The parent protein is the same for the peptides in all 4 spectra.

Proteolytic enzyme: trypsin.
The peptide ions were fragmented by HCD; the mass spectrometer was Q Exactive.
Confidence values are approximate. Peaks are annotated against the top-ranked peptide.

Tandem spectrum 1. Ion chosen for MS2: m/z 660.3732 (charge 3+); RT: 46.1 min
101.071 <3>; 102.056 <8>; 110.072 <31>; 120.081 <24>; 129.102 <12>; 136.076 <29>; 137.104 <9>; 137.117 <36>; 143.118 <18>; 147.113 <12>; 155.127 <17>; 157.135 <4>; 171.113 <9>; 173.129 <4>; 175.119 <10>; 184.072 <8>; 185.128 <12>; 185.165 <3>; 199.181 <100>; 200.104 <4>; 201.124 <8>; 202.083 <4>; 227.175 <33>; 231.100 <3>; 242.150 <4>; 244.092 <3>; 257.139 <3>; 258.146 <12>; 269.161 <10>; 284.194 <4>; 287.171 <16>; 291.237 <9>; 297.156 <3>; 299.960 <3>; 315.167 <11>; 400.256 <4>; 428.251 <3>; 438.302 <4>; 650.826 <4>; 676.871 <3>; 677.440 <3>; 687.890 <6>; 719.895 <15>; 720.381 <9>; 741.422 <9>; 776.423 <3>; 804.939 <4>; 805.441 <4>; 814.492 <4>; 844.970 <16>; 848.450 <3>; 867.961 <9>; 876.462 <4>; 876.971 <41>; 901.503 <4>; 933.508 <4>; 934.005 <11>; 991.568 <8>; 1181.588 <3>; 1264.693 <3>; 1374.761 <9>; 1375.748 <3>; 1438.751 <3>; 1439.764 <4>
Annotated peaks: 155.13 -> y1, 291.24 -> y2, 438.30 -> y3, 741.42 -> y6, 991.57 -> y8, 1264.69 -> y11, 1438.75 -> y13, 719.90 -> y13^2+, 776.42 -> y14^2+, 804.94 -> y15^2+, 848.45 -> y16^2+, 876.97 -> y17^2+, 933.51 -> y18^2+, 227.18 -> b2, 284.19 -> b3, 428.25 -> b5, 137.12 -> y1-H2O, 814.49 -> y7-CH4SO, 1374.76 -> y13-CH4SO, 687.89 -> y13-CH4SO^2+, 844.97 -> y17-CH4SO^2+, 867.96 -> y17-H2O^2+, 901.50 -> y18-CH4SO^2+, 199.18 -> a2, 400.26 -> a5, 143.12 -> internal LG-CO, 171.11 -> internal LG, 173.13 -> internal IS-CO, 184.07 -> internal GSG-H2O, 201.12 -> internal IS, 202.08 -> internal GSG, 315.17 -> internal LGSG, 110.07 -> immonium H, 120.08 -> immonium F, 805.44 -> y15^2+ isotope, 1439.76 -> y13 isotope
Match: ILGSGISSSSVLHGM[Oxidation]VFK[Label:13C(6)15N(2)]K[Label:13C(6)15N(2)]
Est. probability: 0.99

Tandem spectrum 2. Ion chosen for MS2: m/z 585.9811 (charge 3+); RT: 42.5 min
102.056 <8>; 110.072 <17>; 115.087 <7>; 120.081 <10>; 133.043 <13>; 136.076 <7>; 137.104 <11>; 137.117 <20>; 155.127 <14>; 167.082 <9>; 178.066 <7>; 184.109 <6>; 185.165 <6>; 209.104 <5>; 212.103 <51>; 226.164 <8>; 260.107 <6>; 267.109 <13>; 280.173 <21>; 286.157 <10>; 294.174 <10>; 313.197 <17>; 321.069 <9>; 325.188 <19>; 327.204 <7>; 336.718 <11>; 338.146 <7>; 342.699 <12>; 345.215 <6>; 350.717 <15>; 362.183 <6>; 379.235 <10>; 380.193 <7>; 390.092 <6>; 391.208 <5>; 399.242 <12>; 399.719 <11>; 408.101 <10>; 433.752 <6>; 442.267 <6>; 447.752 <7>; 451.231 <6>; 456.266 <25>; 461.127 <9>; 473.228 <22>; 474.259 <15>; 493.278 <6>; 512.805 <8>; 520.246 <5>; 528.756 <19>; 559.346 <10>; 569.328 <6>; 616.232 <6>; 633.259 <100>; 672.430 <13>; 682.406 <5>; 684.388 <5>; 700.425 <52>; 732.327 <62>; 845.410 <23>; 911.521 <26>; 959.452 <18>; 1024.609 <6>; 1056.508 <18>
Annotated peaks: 155.13 -> y1, 226.16 -> y2, 313.20 -> y3, 473.23 -> y4, 633.26 -> y5, 732.33 -> y6, 845.41 -> y7, 959.45 -> y8, 1056.51 -> y9, 528.76 -> y9^2+, 345.22 -> b3, 474.26 -> b4, 294.17 -> b5^2+, 700.43 -> b6, 350.72 -> b6^2+, 399.24 -> b7^2+, 911.52 -> b8, 456.27 -> b8^2+, 1024.61 -> b9, 512.81 -> b9^2+, 137.12 -> y1-H2O, 616.23 -> y5-NH3, 520.25 -> y9-NH3^2+, 327.20 -> b3-H2O, 569.33 -> b5-H2O, 447.75 -> b8-NH3^2+, 672.43 -> a6, 184.11 -> internal PN-CO, 209.10 -> internal AH, 212.10 -> internal PN, 260.11 -> internal VC[Carbamidomethyl], 267.11 -> internal HE, 321.07 -> internal C[Carbamidomethyl]C[Carbamidomethyl], 325.19 -> internal LPN, 338.15 -> internal AHE, 362.18 -> internal HEI-H2O, 380.19 -> internal HEI, 390.09 -> internal C[Carbamidomethyl]C[Carbamidomethyl]S-H2O, 408.10 -> internal C[Carbamidomethyl]C[Carbamidomethyl]S, 451.23 -> internal AHEI, 493.28 -> internal HEIL, 102.06 -> immonium E, 110.07 -> immonium H, 133.04 -> immonium C(cam)
Match: K[Label:13C(6)15N(2)]AHEILPNLVC[Carbamidomethyl]C[Carbamidomethyl]SAK[Label:13C(6)15N(2)]
Est. probability: 0.99

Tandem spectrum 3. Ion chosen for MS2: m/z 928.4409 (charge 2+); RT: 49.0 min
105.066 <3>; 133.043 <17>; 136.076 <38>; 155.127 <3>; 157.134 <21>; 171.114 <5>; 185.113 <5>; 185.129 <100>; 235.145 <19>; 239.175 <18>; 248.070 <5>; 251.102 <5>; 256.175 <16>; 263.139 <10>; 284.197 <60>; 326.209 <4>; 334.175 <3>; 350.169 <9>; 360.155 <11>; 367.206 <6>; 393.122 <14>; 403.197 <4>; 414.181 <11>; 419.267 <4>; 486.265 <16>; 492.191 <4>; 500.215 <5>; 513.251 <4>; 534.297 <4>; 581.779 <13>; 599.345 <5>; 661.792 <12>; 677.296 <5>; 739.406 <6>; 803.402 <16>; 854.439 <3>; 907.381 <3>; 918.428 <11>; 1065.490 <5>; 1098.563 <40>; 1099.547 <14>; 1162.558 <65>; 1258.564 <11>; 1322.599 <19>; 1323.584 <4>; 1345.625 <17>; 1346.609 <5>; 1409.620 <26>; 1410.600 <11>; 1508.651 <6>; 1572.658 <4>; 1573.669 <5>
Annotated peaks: 155.13 -> y1, 256.18 -> y2, 486.27 -> y4, 599.35 -> y5, 803.40 -> y7, 918.43 -> y8, 1065.49 -> y9, 1162.56 -> y10, 581.78 -> y10^2+, 1322.60 -> y11, 661.79 -> y11^2+, 1409.62 -> y12, 1572.66 -> y13, 185.13 -> b2, 284.20 -> b3, 534.30 -> b5, 367.21 -> y3-H2O, 739.41 -> y7-CH4SO, 854.44 -> y8-CH4SO, 1345.63 -> y12-CH4SO, 157.13 -> a2, 171.11 -> internal AV, 235.15 -> internal VY-CO, 248.07 -> internal SC[Carbamidomethyl], 251.10 -> internal YS, 263.14 -> internal VY, 334.18 -> internal AVY, 350.17 -> internal VYS, 360.16 -> internal PFD, 492.19 -> internal SC[Carbamidomethyl]PF, 677.30 -> internal PFDGM[Oxidation]I, 133.04 -> immonium C(cam), 136.08 -> immonium Y, 1573.67 -> y13 isotope
Match: IAVYSC[Carbamidomethyl]PFDGM[Oxidation]ITETK[Label:13C(6)15N(2)]
Est. probability: 0.99

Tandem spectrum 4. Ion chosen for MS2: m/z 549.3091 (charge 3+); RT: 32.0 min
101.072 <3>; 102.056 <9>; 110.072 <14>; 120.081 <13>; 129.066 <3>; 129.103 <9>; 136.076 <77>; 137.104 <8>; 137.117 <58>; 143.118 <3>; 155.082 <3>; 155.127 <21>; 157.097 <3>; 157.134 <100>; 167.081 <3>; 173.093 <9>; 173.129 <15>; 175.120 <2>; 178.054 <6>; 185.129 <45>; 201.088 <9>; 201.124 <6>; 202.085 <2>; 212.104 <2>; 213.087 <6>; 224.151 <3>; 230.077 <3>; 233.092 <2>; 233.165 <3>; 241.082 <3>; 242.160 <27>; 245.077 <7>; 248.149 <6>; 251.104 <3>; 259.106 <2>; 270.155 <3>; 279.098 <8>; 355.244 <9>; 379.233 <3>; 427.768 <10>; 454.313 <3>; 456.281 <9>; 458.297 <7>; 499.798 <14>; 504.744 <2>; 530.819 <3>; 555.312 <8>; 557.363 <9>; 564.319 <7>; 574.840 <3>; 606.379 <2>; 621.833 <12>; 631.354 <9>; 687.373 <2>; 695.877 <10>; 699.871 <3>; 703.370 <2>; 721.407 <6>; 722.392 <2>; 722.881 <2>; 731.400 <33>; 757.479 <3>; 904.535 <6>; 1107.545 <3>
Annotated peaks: 155.13 -> y1, 242.16 -> y2, 355.24 -> y3, 454.31 -> y4, 904.54 -> y8, 530.82 -> y10^2+, 631.35 -> y12^2+, 695.88 -> y13^2+, 731.40 -> y14^2+, 185.13 -> b2, 137.12 -> y1-H2O, 224.15 -> y2-H2O, 687.37 -> y13-NH3^2+, 722.39 -> y14-H2O^2+, 722.88 -> y14-NH3^2+, 157.13 -> a2, 129.10 -> internal GV-CO, 157.10 -> internal GV, 173.09 -> internal AE-CO, 173.13 -> internal IS-CO, 201.09 -> internal AE, 201.12 -> internal IS, 259.11 -> internal NSG, 102.06 -> immonium E
Match: ALAENSGVK[Label:13C(6)15N(2)]ANEVISK[Label:13C(6)15N(2)]
Est. probability: 0.99

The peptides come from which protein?
T-complex protein 1 subunit theta (CCT8, P50990, Homo sapiens).

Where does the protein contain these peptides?
KAHEILPNLVCCSAK (138-152), ILGSGISSSSVLHGMVFKK (207-225), IAVYSCPFDGMITETK (239-254), ALAENSGVKANEVISK (451-466).

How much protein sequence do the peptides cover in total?
Coverage 12% (66/548 residues).